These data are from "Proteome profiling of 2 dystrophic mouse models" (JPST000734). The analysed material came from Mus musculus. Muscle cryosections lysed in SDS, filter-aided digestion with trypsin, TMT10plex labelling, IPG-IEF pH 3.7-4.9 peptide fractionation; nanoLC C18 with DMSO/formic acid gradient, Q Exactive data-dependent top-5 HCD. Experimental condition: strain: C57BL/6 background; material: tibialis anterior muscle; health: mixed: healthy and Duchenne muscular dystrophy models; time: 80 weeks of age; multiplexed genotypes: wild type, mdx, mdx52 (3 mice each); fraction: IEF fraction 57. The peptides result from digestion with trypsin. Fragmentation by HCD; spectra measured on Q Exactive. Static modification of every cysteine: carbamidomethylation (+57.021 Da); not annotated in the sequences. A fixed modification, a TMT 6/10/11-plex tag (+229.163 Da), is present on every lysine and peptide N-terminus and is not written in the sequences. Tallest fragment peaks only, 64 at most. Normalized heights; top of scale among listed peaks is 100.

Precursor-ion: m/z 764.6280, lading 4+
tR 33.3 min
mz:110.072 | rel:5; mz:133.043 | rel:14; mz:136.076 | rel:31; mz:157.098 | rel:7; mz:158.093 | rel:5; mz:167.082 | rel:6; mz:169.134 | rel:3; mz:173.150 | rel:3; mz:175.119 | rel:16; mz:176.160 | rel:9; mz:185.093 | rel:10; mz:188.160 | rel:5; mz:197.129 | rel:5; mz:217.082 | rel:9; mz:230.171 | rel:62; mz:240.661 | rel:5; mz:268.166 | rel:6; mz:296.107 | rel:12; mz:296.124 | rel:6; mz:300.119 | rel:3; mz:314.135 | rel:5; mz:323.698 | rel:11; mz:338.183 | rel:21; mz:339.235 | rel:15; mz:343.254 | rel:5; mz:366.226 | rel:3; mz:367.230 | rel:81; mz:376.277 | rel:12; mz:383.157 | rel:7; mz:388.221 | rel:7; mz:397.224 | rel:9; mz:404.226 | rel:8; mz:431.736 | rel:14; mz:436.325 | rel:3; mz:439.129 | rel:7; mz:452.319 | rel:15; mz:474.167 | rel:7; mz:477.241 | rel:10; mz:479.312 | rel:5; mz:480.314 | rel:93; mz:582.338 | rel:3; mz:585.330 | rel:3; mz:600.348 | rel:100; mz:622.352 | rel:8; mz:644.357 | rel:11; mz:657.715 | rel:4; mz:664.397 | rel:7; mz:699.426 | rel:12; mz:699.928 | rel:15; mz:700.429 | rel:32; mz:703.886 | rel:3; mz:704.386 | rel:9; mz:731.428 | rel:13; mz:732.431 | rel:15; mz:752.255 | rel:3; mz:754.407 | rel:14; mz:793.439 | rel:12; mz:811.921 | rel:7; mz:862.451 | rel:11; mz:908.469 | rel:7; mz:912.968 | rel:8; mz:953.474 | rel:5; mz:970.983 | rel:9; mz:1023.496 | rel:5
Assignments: 175.12 y1, 404.23 y4, 600.35 y6, 622.35 y10^2+, 703.89 y11^2+, 754.41 y12^2+, 811.92 y13^2+, 862.45 y14^2+, 912.97 y15^2+, 367.23 b1, 480.31 b2, 240.66 b2^2+, 664.40 b4, 793.44 b5, 397.22 b5^2+, 953.47 b6, 477.24 b6^2+, 158.09 y1-NH3, 582.34 y6-H2O, 585.33 y9-NH3^2+, 323.70 b4-H2O^2+, 388.22 b5-H2O^2+, 339.24 a1, 452.32 a2, 157.10 internal-PS-CO, 167.08 internal-PS-H2O, 169.13 internal-PV-CO, 185.09 internal-PS, 197.13 internal-PV, 217.08 internal-SE, 268.17 internal-PVA, 296.12 internal-PSE-H2O, 314.14 internal-PSE, 439.13 internal-CYD, 474.17 internal-PSEC, 644.36 internal-GNKD, 752.26 internal-PSECYD, 110.07 immonium H, 133.04 immonium C(cam), 136.08 immonium Y, 230.17 intact tag
Peptide: HLPSECYDTTDTYGNKDPVAASR
Chance of being right: 99%
Alternative assignments: nothing close
Elemental formula: C125[13C]8H205N33[15N]2O45S | Theoretical neutral mass: 3054.4759 Da | Error: +2.3 ppm | Cleavages seen: 14 of 22 | From protein: tRNA wybutosine-synthesizing protein 5 (Tyw5, A2RSX7) | Species: Mus musculus | Precursor neutral mass: 3054.483 Da